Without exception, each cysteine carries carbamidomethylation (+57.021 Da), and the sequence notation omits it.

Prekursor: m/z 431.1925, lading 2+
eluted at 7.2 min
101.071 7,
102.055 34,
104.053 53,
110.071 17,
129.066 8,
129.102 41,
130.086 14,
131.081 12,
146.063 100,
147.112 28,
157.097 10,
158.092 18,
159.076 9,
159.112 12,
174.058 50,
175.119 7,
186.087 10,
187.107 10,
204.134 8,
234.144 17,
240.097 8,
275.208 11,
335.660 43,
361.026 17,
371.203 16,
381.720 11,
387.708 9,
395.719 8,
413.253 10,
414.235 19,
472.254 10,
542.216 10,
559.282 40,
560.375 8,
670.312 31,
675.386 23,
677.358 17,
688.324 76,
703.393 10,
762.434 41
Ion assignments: 147.11 = y1, 234.14 = y2, 371.20 = y3, 472.25 = y4, 559.28 = y5, 688.32 = y6, 174.06 = b1, 129.10 = y1-H2O, 130.09 = y1-NH3, 670.31 = y6-H2O, 335.66 = y6-H2O 2+, 146.06 = a1, 102.06 = imm. E, 104.05 = imm. M, 110.07 = imm. H
Rank 1: (ac)-MESTHSK
Probability correct: 99%
PTMs: acetylation on the N-terminus | Molecular formula: C34H56N10O14S | Explained intensity: 65% | Backbone bonds with an ion: 6 of 6 | Neutral mass: 860.370 Da

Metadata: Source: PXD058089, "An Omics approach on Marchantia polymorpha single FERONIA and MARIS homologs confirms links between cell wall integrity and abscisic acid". The sample was prepared from Marchantia polymorpha. The enzyme used for digestion was trypsin. Precursors were fragmented using HCD; instrument: Q Exactive Plus.